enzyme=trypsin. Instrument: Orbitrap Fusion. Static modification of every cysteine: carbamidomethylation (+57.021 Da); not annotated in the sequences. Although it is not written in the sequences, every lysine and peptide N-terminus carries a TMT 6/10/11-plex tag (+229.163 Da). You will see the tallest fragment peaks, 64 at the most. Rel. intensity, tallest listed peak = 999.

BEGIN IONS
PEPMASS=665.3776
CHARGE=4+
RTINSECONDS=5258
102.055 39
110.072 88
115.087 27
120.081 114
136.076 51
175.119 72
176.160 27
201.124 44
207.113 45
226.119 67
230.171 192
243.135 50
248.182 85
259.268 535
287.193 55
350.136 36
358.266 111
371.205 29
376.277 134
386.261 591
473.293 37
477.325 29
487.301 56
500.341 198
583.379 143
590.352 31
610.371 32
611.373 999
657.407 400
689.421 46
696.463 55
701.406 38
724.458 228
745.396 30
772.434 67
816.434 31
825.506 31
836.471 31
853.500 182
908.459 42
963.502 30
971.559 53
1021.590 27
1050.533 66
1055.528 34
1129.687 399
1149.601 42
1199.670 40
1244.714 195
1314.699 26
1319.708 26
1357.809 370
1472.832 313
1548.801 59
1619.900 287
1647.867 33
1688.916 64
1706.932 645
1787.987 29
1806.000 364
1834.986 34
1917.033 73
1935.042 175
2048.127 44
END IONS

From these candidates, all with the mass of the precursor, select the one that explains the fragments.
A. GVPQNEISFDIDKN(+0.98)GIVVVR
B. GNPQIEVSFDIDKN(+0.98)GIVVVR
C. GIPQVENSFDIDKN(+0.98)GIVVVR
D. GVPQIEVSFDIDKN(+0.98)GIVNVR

The answer is D, GVPQIEVSFDIDKN(+0.98)GIVNVR.

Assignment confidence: 99%
Peak assignments: immonium E 102.055 | immonium F 120.081 | y1 175.119 | internal PQ 226.119 | cleaved tag 230.171 | internal IE 243.135 | b1 287.193 | internal SFD 350.136 | a2 358.266 | y3-NH3 371.205 | b2 386.261 | internal DK 473.293 | y4 487.301 | a4 583.379 | b4 611.373 | y6 657.407 | a5 696.463 | internal DIDK 701.406 | b5 724.458 | y7 772.434 | a6 825.506 | b6-NH3 836.471 | b6 853.500 | b8-H2O 1021.590 | y8 1129.687 | y9 1244.714 | y10 1357.809 | y11 1472.832 | y12 1619.900 | y13-H2O 1688.916 | y13 1706.932 | y14-H2O 1787.987 | y14 1806.000 | y15-H2O 1917.033 | y15 1935.042 | y16 2048.127